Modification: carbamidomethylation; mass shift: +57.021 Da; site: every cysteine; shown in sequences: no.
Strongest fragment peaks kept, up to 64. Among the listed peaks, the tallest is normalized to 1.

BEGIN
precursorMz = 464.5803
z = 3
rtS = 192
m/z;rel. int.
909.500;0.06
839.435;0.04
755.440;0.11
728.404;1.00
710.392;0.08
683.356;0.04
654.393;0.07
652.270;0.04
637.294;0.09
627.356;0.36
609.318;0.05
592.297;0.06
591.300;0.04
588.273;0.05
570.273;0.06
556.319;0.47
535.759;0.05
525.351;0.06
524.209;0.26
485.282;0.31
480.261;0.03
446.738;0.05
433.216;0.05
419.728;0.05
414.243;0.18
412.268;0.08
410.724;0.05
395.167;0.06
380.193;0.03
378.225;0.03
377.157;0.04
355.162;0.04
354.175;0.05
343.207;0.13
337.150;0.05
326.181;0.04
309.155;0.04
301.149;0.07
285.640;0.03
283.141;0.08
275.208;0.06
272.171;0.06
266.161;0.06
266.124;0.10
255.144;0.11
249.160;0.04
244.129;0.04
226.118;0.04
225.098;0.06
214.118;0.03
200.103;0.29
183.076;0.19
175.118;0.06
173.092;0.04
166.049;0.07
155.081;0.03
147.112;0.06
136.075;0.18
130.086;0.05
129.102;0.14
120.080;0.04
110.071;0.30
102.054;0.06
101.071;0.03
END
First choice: HQEELTELHKK
Certainty: 0.99
Other contenders: none
Precursor error: -1.0 ppm | Matched intensity: 25% | Neutral mass: 1390.719 Da | Residues the ladder does not order: H1-Q2
Fragment matches:
ion	m/z
y1 +K	147.112
y2 +K	275.208
y3 +H	412.268
y4 +L	525.351
y5 +E	654.393
y6 +T	755.440
y6 2+	378.225
b2 +HQ	266.124
b3 +E	395.167
b4 +E	524.209
b5 +L	637.294
y1-H2O	129.102
y1-NH3	130.086
b3-H2O	377.157
ELH internal	380.193
imm. Q	101.071
imm. E	102.054
imm. H	110.071

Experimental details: The proteins had been digested by trypsin. The mass spectrometer was Orbitrap Fusion Lumos.